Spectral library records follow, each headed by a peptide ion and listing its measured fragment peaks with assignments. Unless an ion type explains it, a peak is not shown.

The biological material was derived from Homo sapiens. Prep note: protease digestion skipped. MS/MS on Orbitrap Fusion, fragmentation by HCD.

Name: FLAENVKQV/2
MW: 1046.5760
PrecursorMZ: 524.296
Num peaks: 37
84.044 6 immonium E-H2O
84.081 14 immonium K-NH3
86.096 59 immonium L/I
87.055 7 immonium N
101.071 6 immonium Q
102.055 5 immonium E
118.086 15 y1
120.081 100 immonium F
157.134 15 internal LA-CO
173.092 5 internal AE-CO
185.129 10 internal LA
186.124 7 internal NV-CO
201.087 10 internal AE
214.119 3 internal NV
228.134 9 y2-H2O
228.171 4 internal VK
229.118 7 y2-NH3
233.165 66 a2
244.093 5 internal EN
246.145 8 y2
261.160 34 b2
315.130 19 internal AEN
332.197 5 b3
374.240 15 y3
414.199 11 internal AENV
461.239 3 b4
465.756 9 b8++
473.309 3 y4
515.784 9 precursor-NH3++
587.352 8 y5
657.325 3 b6-NH3
674.351 7 b6
716.393 10 y6
770.405 8 y7-NH3
787.431 52 y7
802.445 6 b7
900.515 4 y8
Reliability: firm, 99%

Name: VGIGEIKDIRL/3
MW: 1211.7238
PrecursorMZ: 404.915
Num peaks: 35
86.096 20 immonium L/I
102.055 2 immonium E
129.102 15 a2
143.118 26 internal GI-CO
157.097 8 b2
159.076 3 internal GE-CO
171.113 8 internal GI
187.071 6 internal GE
228.134 4 internal GIG
242.186 2 a3
244.129 1 internal KD
270.193 2 y2-H2O
271.177 4 y2-NH3
288.203 25 y2
300.156 3 internal IGE
314.195 1 y5-NH3++
322.708 2 y5++
352.886 2 y9+++
357.177 3 internal GIGE
357.213 2 internal IKD
379.250 9 y6++
401.288 44 y3
406.731 1 b8++
434.766 2 y7-H2O++
456.245 1 b5
472.282 22 y8++
516.314 12 y4
528.825 25 y9++
557.335 100 y10++
627.383 2 y5-NH3
644.409 17 y5
757.492 10 y6
886.534 2 y7
926.533 1 y8-NH3
943.556 16 y8
Reliability: firm, 99%